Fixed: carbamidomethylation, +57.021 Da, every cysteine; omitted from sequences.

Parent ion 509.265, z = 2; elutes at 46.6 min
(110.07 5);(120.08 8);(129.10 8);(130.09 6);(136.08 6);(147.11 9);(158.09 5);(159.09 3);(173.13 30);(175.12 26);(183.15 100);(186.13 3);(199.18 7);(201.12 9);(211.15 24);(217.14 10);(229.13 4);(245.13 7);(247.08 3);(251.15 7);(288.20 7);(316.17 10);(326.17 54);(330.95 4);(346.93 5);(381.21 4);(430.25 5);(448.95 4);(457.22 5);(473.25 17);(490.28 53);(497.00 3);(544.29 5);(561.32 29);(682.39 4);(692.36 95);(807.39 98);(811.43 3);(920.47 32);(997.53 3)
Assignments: 175.12 is y1 +R, 490.28 is y4 +PFA, 561.32 is y5 +A, 692.36 is y6 +M, 807.39 is y7 +D, 920.47 is y8 +L, 211.15 is b2 +PL, 326.17 is b3 +D, 457.22 is b4 +M, 158.09 is y1-NH3, 229.13 is y2-NH3, 473.25 is y4-NH3, 544.29 is y5-NH3, 183.15 is a2, 217.14 is internal PF-CO, 245.13 is internal PF, 247.08 is internal DM, 316.17 is internal APF, 120.08 is F immonium
Shortlist:
#1 PLDMAPFAR, 0.99
Intensity explained: 81%
Backbone bonds with an ion: 6 of 8
From protein: Sesquipedalian-1 (PHETA1, Q8N4B1)
Protein's organism: Homo sapiens
Precursor neutral mass: 1016.515 Da
Residues whose order the peaks leave open: P6-A8

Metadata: Species: Homo sapiens. Tandem mass spectra were obtained by HCD.